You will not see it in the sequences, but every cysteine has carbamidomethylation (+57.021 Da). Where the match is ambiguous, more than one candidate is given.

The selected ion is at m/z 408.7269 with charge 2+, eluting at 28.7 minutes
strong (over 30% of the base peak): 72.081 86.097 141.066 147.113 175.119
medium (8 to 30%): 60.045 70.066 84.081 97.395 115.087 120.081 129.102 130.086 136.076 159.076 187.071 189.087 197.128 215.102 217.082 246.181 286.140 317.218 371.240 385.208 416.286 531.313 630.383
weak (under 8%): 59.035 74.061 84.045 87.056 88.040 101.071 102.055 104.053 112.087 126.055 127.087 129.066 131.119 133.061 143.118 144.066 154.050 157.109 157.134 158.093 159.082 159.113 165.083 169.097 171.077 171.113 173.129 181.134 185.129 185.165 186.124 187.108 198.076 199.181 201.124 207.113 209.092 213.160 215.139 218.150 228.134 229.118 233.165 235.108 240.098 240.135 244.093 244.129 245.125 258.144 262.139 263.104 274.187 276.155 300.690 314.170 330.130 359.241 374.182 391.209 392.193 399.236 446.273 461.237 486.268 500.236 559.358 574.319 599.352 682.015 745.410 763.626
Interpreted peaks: {"147.113": "y1 +K", "246.181": "y2 +V", "317.218": "y3 +A", "416.286": "y4 +V", "531.313": "y5 +D", "630.383": "y6 +V", "745.410": "y7 +D", "187.071": "b2 +AD", "286.140": "b3 +V", "500.236": "b5 +DV", "129.102": "y1-H2O", "130.086": "y1-NH3", "159.076": "a2", "258.144": "a3", "314.170": "internal-VDV", "330.130": "internal-DVD", "385.208": "internal-VDVA", "72.081": "V immonium", "84.081": "K-NH3 immonium", "88.040": "D immonium"}
What it could be:
  ADVDVAVK - secure, 99%
Elemental formula: C35H61N9O13
Theoretical neutral mass: 815.4389 Da
Share of listed intensity explained: 37%
Bonds covered: 7 of 7
Source protein: Aldehyde dehydrogenase domain-containing protein (PLOB_00021531, A0ABN8NKE3)
Protein positions: 87-94
Species: Porites lobata
Neutral mass: 815.439 Da

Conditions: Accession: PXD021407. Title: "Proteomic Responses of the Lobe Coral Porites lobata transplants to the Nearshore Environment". The sample analysed here came from Porites lobata. Reciprocal transplant experiment with lobe coral colonies from a polluted nearshore site and a less polluted offshore site, testing whether the populations are locally adapted. Fragments of three colonies per population were back- or cross-transplanted for 30 days (4 origin-by-site treatments) and the coral host proteome was compared. Experimental condition: material: coral fragment; extract: host S9 post-mitochondrial protein fraction, tryptic digest. The proteins had been digested by trypsin. Instrument: Q Exactive (fragmentation by HCD).